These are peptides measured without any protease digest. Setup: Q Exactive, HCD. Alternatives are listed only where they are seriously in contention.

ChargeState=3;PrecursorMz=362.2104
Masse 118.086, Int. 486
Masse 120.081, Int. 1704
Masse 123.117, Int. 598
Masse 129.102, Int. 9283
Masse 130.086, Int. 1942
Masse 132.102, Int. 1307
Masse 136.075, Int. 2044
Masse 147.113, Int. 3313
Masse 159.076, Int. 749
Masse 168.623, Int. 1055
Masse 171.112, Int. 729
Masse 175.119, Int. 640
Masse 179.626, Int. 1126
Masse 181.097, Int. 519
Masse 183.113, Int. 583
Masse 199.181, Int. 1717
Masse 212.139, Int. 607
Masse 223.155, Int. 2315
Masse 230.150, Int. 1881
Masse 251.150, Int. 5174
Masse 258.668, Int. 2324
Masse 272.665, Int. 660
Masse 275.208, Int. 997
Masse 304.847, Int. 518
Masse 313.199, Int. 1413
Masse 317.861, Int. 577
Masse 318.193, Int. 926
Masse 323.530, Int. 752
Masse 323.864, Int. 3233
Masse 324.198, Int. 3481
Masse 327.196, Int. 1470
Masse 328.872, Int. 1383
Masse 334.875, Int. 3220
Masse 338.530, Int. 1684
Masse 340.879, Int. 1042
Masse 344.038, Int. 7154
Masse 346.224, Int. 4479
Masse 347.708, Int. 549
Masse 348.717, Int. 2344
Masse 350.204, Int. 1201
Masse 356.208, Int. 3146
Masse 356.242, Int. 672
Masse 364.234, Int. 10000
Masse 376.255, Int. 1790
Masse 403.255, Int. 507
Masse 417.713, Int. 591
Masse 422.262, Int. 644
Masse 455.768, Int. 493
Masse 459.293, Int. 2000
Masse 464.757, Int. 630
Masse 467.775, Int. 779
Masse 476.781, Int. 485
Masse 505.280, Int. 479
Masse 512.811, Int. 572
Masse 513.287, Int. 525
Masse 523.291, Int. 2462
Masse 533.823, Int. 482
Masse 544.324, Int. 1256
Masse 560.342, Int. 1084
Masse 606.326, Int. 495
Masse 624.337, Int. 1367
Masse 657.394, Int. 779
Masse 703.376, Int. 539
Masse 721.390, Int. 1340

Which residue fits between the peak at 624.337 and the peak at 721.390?
The step is 97.053; proline (P) has residue mass 97.053 and matches it.

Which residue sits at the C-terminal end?
Lysine, written K.

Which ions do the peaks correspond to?
147.113 → y1
275.208 → y2
376.255 → y3
523.291 → y4
624.337 → y5
721.390 → y6
251.150 → b2
364.234 → b3
129.102 → y1-H2O
130.086 → y1-NH3
179.626 → y3-H2O++
459.293 → y4-CH4SO
505.280 → y4-H2O
560.342 → y5-CH4SO
606.326 → y5-H2O
657.394 → y6-CH4SO
703.376 → y6-H2O
346.224 → b3-H2O
544.324 → b5-H2O
272.665 → b5-H2O++
223.155 → a2
340.879 → parent-CH4SO+++
356.208 → parent-H2O+++

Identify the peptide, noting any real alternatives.
HLIPTM[Oxidation]TKK (secure, 99%)

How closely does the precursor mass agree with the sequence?
The theoretical value, m/z 362.2110, yields a relative error of -1.5 ppm.